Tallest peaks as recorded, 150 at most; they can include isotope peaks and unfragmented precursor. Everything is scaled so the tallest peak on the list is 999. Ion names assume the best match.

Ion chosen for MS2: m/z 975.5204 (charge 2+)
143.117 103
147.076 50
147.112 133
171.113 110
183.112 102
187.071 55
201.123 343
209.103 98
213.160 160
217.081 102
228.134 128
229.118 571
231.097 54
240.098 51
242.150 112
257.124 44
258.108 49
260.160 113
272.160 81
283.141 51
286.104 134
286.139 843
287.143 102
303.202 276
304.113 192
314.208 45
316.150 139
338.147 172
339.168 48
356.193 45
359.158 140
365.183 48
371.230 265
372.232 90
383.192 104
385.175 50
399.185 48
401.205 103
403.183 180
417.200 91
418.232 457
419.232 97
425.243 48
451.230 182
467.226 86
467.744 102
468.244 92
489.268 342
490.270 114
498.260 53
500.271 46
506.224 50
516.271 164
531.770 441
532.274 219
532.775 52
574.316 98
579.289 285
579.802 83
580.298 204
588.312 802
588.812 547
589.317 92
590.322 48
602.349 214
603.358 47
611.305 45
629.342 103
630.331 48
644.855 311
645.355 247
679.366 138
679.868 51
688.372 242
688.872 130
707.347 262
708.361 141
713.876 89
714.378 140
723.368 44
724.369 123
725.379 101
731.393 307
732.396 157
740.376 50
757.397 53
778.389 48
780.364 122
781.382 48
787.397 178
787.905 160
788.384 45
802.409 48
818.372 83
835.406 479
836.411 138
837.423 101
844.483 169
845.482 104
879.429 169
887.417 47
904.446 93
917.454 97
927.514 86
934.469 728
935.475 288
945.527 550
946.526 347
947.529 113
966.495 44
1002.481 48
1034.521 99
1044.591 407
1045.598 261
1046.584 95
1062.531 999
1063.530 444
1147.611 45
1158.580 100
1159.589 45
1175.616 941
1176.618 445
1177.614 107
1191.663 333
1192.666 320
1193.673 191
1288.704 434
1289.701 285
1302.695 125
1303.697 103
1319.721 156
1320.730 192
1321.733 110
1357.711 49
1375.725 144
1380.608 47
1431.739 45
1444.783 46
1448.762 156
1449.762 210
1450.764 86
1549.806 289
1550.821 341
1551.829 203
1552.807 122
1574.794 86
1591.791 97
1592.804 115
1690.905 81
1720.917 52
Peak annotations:
147.08 → y_2 +GA
260.16 → y_3 +L
209.10 → b_2 +AH
338.15 → b_3 +E
451.23 → b_4 +L
579.29 → b_5 +Q
707.35 → b_6 +Q
835.41 → b_7 +Q
934.47 → b_8 +V
1062.53 → b_9 +Q
531.77 → b_9++
1175.62 → b_10 +I
588.31 → b_10++
1288.70 → b_11 +L
644.86 → b_11++
1375.73 → b_12 +S
688.37 → b_12++
242.15 → y_3-H2O
818.37 → b_7-NH3
917.45 → b_8-NH3
1158.58 → b_10-NH3
579.80 → b_10-NH3++
1357.71 → b_12-H2O
679.37 → b_12-H2O++
723.37 → b_13-NH3++
1574.79 → b_14-NH3
787.40 → b_14-H2O++
143.12 → int(LG-CO)
171.11 → int(LG)
183.11 → int(LS-H2O)
201.12 → int(LS)
213.16 → int(VL)
217.08 → int(SE)
228.13 → int(QV)
229.12 → int(EV)
257.12 → int(QQ)
286.10 → int(SSE-H2O)
304.11 → int(SSE)
314.21 → int(ILS)
316.15 → int(SEV)
356.19 → int(QQV)
403.18 → int(SSEV)
417.20 → int(LSSE)
532.27 → b_9++ M+1
532.78 → b_9++ M+2
588.81 → b_10++ M+1
589.32 → b_10++ M+2
645.36 → b_11++ M+1
679.87 → b_12-H2O++ M+1
688.87 → b_12++ M+1
787.91 → b_14-H2O++ M+1
836.41 → b_7 M+1
935.48 → b_8 M+1
1063.53 → b_9 M+1
1159.59 → b_10-NH3 M+1
1176.62 → b_10 M+1
1177.61 → b_10 M+2
1289.70 → b_11 M+1
Matches: {"AHELQQQVQILSSEVLGA": "confident"}
Mods: none | Molecular formula: C84H140N24O29 | Theoretical neutral mass: 1949.0218 Da | Error: +2.3 ppm | Matched intensity: 51% | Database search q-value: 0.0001 | Source protein: Chemotaxis protein (B9G79_03120, A0A1Z3N586) | Taxon: Bdellovibrio bacteriovorus | Observed mass: 1949.026 Da | Residues whose order the peaks leave open: A1-H2, S13-V15, G17-A18

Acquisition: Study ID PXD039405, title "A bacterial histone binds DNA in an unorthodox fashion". Recorded for this sample: organism: Bdellovibrio bacteriovorus; material: cells; extract: whole cell extract; method: Q Exactive, HCD, 120 min gradient. Protease used: trypsin. Spectra were acquired by HCD fragmentation.